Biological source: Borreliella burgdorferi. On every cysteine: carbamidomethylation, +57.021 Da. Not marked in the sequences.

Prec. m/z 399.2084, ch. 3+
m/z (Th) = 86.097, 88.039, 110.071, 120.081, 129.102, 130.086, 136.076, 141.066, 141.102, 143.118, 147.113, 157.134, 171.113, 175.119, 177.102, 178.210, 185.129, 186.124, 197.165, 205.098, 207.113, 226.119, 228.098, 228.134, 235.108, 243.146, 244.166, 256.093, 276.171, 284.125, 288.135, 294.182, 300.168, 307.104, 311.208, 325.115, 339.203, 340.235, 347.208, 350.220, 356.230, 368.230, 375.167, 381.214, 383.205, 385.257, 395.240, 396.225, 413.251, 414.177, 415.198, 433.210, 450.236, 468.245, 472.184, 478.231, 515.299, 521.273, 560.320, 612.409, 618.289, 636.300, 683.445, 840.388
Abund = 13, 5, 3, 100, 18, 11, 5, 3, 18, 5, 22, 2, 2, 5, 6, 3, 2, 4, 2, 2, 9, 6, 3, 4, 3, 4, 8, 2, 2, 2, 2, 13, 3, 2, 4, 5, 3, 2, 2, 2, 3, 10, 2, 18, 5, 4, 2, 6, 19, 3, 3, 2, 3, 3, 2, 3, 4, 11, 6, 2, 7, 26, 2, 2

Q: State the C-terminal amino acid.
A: The residue is lysine (K).

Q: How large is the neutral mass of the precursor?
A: A neutral mass of 1194.603 Da follows from (m/z − 1.00728) × 3.

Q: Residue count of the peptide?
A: 10 residues in total.

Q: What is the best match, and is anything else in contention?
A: {"KNIGES[+79.9663]LNLK": 0.99}

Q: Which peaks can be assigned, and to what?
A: 86.097 immonium L/I, 129.102 y1-H2O, 130.086 y1-NH3, 147.113 y1, 226.119 b2-NH3, 243.146 b2, 244.166 y4²⁺, 339.203 b3-NH3, 356.230 b3, 385.257 a4, 395.240 b4-H2O, 396.225 b4-NH3, 413.251 b4, 840.388 y7

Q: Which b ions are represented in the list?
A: b2, b3 and b4.